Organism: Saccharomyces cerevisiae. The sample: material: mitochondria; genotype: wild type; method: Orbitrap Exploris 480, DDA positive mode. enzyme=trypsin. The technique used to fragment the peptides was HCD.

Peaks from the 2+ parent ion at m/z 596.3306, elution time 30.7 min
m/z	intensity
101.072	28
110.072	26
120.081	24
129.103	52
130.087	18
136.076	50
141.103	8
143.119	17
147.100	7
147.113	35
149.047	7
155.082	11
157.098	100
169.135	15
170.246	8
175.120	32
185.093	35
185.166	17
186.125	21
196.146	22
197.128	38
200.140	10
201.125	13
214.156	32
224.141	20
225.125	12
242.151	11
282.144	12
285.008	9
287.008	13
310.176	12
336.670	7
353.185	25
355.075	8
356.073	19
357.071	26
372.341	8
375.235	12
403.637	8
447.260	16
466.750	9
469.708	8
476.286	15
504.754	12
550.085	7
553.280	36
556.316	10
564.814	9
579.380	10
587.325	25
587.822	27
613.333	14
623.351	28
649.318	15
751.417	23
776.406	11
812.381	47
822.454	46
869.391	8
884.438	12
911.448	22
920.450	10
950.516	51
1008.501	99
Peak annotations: y1 (175.120) | y3 (375.235) | y4 (476.286) | y5 (623.351) | y6 (751.417) | y7 (822.454) | y8 (950.516) | b2 (242.151) | y8-H2O²⁺ (466.750) | b2-H2O (224.141) | b2-NH3 (225.125) | b3-NH3 (353.185) | a1 (101.072) | a2 (214.156) | p-H2O²⁺ (587.325) | p-NH3²⁺ (587.822) | imm F (120.081)
Top hit: QLQAQFTTVR (near certain, 99%)
Modifications: none | Formula: C52H86N16O16 | Calculated monoisotopic mass: 1190.6408 Da | Intensity explained: 30% | Bonds covered: 7 of 9 | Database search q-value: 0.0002 | From protein: Peroxisomal membrane protein PMP27 (PEX11, Q12462) | Protein positions: 50-59 | Taxon: Saccharomyces cerevisiae | Precursor neutral mass: 1190.647 Da | Order taken from the database: Q1-L2, T8-V9